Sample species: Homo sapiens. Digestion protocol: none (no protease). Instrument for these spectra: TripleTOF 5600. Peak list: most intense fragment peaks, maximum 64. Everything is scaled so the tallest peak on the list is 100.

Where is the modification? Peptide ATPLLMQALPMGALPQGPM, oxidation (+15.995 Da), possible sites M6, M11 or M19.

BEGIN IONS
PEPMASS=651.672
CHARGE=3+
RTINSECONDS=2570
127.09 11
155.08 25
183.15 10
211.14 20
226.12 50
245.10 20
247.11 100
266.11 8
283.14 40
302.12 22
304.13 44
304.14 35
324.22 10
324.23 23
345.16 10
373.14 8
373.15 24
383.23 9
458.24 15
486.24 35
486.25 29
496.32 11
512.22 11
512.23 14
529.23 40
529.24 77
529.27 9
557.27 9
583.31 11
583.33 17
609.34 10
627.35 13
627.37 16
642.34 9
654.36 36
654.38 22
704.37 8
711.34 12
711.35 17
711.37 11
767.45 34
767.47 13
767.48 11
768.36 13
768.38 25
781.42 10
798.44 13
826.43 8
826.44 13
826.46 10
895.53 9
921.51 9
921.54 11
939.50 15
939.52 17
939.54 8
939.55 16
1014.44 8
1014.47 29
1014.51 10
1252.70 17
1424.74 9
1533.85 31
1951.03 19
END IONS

Agreement with b6 at 627.35, b8 at 826.46 and y10 at 1014.47 is found for M11 but not for M6. Checked against y2 at 247.11, y3 at 304.13 and y5 at 529.24: M11 fits, no fit for M19. Modified at M11: ATPLLMQALPM(ox)GALPQGPM.

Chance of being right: 99%
What each peak is: b2-H2O = 155.08, y2 = 247.11, internal-PQG = 283.14, internal-PM(ox)G = 302.12, y3 = 304.13, internal-PLL = 324.23, internal-PM(ox)GA = 373.15, b4 = 383.23, internal-PM(ox)GAL = 486.24, b5 = 496.32, y5-NH3 = 512.22, y5 = 529.24, internal-PLLMQ = 583.33, b6-H2O = 609.34, b6 = 627.35, y6 = 642.34, internal-PLLMQA = 654.36, b8 = 826.46, b9-H2O = 921.51, b9 = 939.54, y10 = 1014.47, b14 = 1424.74